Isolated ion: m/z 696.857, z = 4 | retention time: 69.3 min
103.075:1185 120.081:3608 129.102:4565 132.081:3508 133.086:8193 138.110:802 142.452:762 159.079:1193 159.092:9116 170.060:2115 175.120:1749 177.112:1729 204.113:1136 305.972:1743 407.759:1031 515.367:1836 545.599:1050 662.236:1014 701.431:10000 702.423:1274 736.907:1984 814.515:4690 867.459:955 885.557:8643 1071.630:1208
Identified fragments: 175.120 -> y(1); 515.367 -> y(4); 701.431 -> y(6); 814.515 -> y(7); 407.759 -> y(7)^2; 885.557 -> y(8); 736.907 -> y(14)^2; 120.081 -> imm. F; 159.092 -> imm. W
Ranked matches:
1. WC(+57.02)TDVFDKFISADQSVALGELVKR | 90%
Mods: carbamidomethylation on C2
Chemical formula: C125H194N32O38S
Matched intensity: 57%
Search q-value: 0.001
Protein match: Heat shock 70 kDa protein 12A (HSPA12A, O43301)
Position in protein: 563-586
Measured neutral mass: 2783.399 Da
Residues whose order the peaks leave open: W1-I10, S11-V16, G19-E20, L21-K23

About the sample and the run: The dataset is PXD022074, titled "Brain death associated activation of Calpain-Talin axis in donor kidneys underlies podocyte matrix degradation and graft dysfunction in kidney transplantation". The sample analysed here came from Homo sapiens. Sample details: run type: fraction series; material: kidney cortex biopsy, pooled; fraction: gel slice 10. The proteins underwent trypsin digestion. Instrument of acquisition: Q Exactive HF.